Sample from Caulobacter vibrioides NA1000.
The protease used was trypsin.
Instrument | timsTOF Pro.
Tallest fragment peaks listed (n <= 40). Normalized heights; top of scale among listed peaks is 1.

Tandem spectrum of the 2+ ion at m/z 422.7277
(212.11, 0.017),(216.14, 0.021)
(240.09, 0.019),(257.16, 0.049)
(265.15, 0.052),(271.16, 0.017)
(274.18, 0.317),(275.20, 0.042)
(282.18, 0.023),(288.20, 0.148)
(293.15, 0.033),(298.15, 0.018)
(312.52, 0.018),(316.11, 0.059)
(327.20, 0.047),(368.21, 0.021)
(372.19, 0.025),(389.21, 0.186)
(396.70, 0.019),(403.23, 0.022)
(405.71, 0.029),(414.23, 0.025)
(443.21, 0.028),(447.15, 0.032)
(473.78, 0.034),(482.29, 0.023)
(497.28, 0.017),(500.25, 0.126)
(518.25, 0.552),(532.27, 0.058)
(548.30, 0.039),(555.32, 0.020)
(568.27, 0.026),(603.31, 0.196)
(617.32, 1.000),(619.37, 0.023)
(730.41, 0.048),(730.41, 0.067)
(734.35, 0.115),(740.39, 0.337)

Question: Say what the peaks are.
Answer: 257.16: y2-NH3; 274.18: y2; 327.20: b3; 372.19: y3-NH3; 389.21: y3; 443.21: int. VEDV; 500.25: y4-H2O; 518.25: y4; 617.32: y5; 730.41: y6

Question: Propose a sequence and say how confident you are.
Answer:
* NLVEDVR - 99%